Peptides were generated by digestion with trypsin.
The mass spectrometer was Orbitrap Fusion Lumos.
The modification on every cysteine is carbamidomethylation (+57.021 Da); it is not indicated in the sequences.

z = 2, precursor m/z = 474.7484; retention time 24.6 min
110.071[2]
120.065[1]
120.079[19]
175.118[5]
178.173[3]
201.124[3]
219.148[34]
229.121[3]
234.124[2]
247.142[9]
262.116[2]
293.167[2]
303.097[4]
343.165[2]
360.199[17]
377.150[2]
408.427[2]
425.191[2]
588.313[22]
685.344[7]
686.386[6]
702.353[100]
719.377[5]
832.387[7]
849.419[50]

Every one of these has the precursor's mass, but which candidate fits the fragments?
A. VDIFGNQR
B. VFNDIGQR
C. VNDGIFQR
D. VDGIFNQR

B
Totals of matched b and y ions: 2 for A, 6 for B, 2 for C and 2 for D.

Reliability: 0.99
Annotated peaks: 120.079 is immonium F; 175.118 is y1; 219.148 is a2; 234.124 is internal FN-CO; 247.142 is b2; 262.116 is internal FN; 343.165 is y6-NH3++; 360.199 is y3; 588.313 is y5; 702.353 is y6; 832.387 is y7-NH3; 849.419 is y7